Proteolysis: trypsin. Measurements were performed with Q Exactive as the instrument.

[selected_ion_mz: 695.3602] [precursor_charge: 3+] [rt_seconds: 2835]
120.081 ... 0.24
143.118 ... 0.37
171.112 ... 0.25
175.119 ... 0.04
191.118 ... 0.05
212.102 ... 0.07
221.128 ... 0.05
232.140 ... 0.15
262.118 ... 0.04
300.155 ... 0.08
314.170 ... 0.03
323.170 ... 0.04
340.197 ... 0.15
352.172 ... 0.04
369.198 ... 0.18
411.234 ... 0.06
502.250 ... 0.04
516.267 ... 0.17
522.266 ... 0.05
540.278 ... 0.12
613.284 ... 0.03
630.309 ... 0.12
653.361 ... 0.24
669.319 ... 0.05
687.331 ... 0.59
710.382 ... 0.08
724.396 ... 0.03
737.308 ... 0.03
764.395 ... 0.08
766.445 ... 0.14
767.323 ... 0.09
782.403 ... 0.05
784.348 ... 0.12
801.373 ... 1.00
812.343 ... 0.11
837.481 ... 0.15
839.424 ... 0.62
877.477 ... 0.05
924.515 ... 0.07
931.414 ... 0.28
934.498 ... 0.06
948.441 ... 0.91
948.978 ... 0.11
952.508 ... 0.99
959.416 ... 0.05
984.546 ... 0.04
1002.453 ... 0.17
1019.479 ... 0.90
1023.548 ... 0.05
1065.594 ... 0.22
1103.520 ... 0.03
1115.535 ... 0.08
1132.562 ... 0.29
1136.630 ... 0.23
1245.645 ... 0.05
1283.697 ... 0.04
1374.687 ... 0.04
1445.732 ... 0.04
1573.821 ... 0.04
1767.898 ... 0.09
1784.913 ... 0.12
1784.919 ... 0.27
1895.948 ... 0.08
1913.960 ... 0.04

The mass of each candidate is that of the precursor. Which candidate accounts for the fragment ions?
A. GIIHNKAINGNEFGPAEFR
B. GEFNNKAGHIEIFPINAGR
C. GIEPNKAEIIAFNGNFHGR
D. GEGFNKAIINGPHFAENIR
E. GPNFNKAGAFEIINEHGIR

(C)
b and y ions matched in the spectrum: 4 for A, 2 for B, 24 for C, 1 for D and 1 for E.

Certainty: 99%
Peaks accounted for:
120.081 → imm F
143.118 → a2
171.112 → b2
175.119 → y1
212.102 → int PN
232.140 → y2
262.118 → int FN
300.155 → b3
314.170 → int AEI
340.197 → int PNK
352.172 → y3-NH3
369.198 → y3
411.234 → int PNKA
516.267 → y4
540.278 → int PNKAE
613.284 → y5-NH3
630.309 → y5
653.361 → int PNKAEI
687.331 → y6
710.382 → b7
784.348 → y7-NH3
801.373 → y7
839.424 → b8
924.515 → a9
931.414 → y8-NH3
934.498 → b9-H2O
948.441 → y8
948.978 → y17-NH3^2
952.508 → b9
1002.453 → y9-NH3
1019.479 → y9
1065.594 → b10
1115.535 → y10-NH3
1132.562 → y10
1136.630 → b11
1245.645 → y11
1283.697 → b12
1374.687 → y12
1445.732 → y13
1573.821 → y14
1767.898 → y16-NH3
1784.919 → y16
1895.948 → y17-H2O
1913.960 → y17